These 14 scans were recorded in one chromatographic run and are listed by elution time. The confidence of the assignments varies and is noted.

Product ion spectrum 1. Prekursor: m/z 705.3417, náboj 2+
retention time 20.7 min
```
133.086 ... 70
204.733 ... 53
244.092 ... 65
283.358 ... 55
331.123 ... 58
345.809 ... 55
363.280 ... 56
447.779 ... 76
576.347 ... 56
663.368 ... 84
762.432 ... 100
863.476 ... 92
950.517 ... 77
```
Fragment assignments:
663.37: y6
762.43: y7
863.48: y8
950.52: y9
331.12: b3
244.09: int(NE)
Ranked matches: {"ESNESTVSSLQTK": 0.90}

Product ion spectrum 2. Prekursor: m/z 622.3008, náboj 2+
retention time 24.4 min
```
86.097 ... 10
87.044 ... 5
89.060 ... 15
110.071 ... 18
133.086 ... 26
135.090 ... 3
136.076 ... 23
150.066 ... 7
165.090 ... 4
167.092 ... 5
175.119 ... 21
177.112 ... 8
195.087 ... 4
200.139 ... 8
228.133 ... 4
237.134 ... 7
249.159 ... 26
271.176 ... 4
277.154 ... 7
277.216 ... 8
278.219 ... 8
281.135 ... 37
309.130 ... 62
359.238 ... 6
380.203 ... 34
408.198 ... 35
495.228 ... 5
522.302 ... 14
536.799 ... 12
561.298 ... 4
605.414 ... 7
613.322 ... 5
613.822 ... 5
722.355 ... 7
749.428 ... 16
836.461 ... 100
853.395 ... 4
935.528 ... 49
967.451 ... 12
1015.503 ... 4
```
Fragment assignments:
561.30: y5
853.40: y7
967.45: y8
277.15: b2
249.16: a2
86.10: immonium L/I
136.08: immonium Y
Ranked matches: {"YINYESNVNK": 0.90}

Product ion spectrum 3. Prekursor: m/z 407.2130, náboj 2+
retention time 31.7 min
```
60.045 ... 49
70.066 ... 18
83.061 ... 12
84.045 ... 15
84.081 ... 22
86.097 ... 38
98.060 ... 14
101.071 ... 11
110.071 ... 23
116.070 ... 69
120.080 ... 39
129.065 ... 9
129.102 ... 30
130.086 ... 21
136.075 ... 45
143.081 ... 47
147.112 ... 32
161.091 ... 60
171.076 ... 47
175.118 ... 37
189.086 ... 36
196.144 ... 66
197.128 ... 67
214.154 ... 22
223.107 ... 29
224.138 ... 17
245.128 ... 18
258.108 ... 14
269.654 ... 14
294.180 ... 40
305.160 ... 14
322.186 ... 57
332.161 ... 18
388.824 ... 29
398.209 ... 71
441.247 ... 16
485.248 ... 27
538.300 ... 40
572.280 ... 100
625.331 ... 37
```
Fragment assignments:
147.11: y1
294.18: y2
441.25: y3
538.30: y4
269.65: y4^2
625.33: y5
189.09: b2
129.10: y1-18
130.09: y1-17
171.08: b2-18
258.11: b3-18
60.05: a1
161.09: a2
332.16: int(SPF)
70.07: immonium P
84.08: immonium K-17
120.08: immonium F
Ranked matches: {"STSPFFK": 0.90}

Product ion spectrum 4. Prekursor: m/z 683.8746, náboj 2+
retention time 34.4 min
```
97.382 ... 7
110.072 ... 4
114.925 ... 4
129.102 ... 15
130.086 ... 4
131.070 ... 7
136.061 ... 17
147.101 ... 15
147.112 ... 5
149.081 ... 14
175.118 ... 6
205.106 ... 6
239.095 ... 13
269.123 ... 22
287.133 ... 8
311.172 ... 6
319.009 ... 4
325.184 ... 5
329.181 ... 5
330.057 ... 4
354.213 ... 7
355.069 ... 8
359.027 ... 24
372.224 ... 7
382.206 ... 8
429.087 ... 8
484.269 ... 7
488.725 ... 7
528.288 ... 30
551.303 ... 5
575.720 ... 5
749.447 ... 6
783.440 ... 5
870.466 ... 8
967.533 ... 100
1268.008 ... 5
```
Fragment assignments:
175.12: y1
528.29: y4
783.44: y7
870.47: y8
967.53: y9
484.27: y9^2
287.13: b4
269.12: b4-18
382.21: b5-18
325.18: int(VPQ)
329.18: int(AGSL)
Ranked matches: {"AAGSLPSGVVPQQR": 0.90}

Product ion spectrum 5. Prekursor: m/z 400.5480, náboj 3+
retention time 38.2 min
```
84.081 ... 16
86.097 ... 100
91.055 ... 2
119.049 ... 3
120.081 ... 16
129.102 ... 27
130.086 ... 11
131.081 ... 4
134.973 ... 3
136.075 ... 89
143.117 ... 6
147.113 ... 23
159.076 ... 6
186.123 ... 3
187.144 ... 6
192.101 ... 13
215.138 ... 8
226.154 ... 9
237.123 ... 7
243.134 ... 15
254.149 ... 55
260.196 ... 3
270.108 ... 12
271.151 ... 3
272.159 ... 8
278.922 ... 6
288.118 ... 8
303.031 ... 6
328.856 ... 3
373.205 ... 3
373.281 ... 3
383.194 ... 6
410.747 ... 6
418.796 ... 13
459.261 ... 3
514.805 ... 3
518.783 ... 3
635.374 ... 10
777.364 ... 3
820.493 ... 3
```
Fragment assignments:
147.11: y1
260.20: y2
373.28: y3
187.14: y3^2
635.37: y5
820.49: y7
410.75: y7^2
518.78: y9^2
129.10: y1-18
130.09: y1-17
459.26: y8-18^2
237.12: a2
186.12: int(GK)
84.08: immonium K-17
86.10: immonium L/I
120.08: immonium F
136.08: immonium Y
Ranked matches: {"YTDGKFDLLK": 0.99}

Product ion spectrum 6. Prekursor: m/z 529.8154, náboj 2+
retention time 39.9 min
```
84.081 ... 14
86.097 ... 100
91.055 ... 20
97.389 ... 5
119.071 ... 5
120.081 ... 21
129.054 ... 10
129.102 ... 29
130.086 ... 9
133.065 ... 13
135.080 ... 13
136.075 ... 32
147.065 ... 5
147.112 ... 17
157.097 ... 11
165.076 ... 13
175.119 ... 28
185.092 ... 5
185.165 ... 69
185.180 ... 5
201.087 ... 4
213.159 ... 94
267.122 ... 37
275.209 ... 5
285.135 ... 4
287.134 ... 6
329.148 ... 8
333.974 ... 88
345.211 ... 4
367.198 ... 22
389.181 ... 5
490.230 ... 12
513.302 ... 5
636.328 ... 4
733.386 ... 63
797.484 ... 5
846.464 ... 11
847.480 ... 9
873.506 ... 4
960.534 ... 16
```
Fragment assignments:
147.11: y1
345.21: y3
636.33: y5
733.39: y6
367.20: y6^2
846.46: y7
213.16: b2
129.10: y1-18
130.09: y1-17
185.17: a2
389.18: int(PYQ)
490.23: int(PYQT)
84.08: immonium K-17
86.10: immonium L/I
136.08: immonium Y
Ranked matches: {"VLLPYQTPK": 0.99}

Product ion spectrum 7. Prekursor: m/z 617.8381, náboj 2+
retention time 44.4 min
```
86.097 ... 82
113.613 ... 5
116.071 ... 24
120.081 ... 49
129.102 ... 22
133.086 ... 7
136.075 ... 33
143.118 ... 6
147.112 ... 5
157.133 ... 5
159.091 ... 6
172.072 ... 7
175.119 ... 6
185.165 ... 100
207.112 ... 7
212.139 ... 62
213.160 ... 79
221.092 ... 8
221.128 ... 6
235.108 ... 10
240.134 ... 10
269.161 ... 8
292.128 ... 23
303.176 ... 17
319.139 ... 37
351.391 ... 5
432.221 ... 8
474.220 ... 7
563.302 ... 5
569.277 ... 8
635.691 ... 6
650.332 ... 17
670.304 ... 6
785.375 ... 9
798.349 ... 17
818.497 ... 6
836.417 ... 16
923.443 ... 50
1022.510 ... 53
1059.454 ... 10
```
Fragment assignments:
147.11: y1
563.30: y5
650.33: y6
836.42: y7
923.44: y8
1022.51: y9
213.16: b2
129.10: y1-18
185.17: a2
86.10: immonium L/I
159.09: immonium W
Ranked matches: {"LVVSWSESTVK": 0.99}

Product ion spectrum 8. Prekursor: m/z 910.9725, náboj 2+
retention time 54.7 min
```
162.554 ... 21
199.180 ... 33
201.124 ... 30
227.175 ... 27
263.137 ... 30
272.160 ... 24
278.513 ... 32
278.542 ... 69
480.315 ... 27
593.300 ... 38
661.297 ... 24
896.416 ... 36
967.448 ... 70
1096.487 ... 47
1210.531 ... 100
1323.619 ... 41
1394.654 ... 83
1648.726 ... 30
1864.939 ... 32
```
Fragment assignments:
593.30: y5
896.42: y8
967.45: y9
1096.49: y10
1210.53: y11
1323.62: y12
1394.65: y13
227.18: b2
480.32: b5-18
199.18: a2
201.12: int(TV)
272.16: int(TVA)
Ranked matches: {"LITVALNEASTDSPSFR": 0.99}

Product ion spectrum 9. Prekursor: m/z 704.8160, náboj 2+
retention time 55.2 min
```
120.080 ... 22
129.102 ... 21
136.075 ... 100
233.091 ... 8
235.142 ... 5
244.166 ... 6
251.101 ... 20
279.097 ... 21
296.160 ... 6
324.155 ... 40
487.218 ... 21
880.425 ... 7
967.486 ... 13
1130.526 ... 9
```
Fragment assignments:
880.43: y7
967.49: y8
1130.53: y9
279.10: b2
129.10: y1-18
251.10: a2
120.08: immonium F
136.08: immonium Y
Ranked matches: {"YDYSELENFTK": 0.90}

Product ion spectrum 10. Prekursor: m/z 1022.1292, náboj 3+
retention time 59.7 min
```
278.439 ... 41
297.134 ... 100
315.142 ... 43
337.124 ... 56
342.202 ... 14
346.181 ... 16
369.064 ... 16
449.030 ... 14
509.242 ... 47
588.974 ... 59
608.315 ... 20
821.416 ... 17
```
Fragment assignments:
346.18: y3
509.24: y4
608.32: y5
821.42: y7
342.20: b3
Ranked matches: {"LVEVGGSGDDDNNDIGNSDELQNVVYGNR": 0.60}

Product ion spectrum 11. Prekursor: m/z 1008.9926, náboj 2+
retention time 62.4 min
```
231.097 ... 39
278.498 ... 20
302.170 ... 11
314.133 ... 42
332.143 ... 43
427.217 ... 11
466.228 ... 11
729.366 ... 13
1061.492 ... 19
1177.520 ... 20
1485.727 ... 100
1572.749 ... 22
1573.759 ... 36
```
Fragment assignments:
1061.49: y8
1485.73: y12
1572.75: y13
231.10: b2
332.14: b3
314.13: b3-18
427.22: b4-18
302.17: int(TLS)
1573.76: y13 M+1
Ranked matches: {"TETLSPVIDYQYVETMK": 0.90}

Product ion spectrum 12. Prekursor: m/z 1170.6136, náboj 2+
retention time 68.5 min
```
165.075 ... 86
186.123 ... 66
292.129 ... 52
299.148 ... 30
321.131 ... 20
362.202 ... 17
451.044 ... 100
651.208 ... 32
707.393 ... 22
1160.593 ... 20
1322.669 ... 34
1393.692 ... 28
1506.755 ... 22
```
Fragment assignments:
362.20: y3
1393.69: y12
292.13: b2
Ranked matches: {"YQLSQTLLAYDNNIELVTNK": 0.90}

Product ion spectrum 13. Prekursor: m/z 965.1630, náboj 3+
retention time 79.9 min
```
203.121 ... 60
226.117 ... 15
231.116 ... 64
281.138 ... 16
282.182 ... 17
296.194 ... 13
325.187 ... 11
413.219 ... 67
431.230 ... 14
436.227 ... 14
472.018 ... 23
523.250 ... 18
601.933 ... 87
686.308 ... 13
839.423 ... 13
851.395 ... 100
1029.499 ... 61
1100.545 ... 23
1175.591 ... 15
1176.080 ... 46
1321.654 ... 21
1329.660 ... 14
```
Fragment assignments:
523.25: y4
686.31: y5
1029.50: y8
1100.55: y9
1175.59: y20^2
231.12: b2
431.23: b4
413.22: b4-18
203.12: a2
226.12: int(PQ)
282.18: int(IAP)
325.19: int(PQV)
Ranked matches: {"VMLSIPQVAENHFVDIAPFVYNDFK": 0.90}

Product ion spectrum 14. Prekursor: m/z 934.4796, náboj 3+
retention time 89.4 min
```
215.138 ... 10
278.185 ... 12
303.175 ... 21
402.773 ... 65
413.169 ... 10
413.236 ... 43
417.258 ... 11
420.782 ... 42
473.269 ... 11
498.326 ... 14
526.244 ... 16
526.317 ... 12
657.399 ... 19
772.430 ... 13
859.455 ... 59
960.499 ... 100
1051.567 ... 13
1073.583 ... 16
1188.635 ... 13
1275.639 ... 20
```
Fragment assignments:
303.18: y2
657.40: y5
772.43: y6
859.46: y7
960.50: y8
1073.58: y9
1275.64: y11
413.24: b4
526.32: b5
1051.57: b10
215.14: a2
498.33: a5
526.24: int(PEDAL)
Ranked matches: {"EIGLLPEDALVNDFSDITSDQLLQR": 0.90}

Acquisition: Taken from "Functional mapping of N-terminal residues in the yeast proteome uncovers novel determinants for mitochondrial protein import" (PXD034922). The biological material was derived from Saccharomyces cerevisiae. Experimental condition: strain: BY4741; material: cells; genotype: ARD1-protein A tagged; treatment: bait Ard1p (NatA); extract: IgG affinity purification of translating ribosomes (sel-TRAP). Proteolysis was carried out with trypsin. Instrument: Q Exactive (fragmentation by HCD).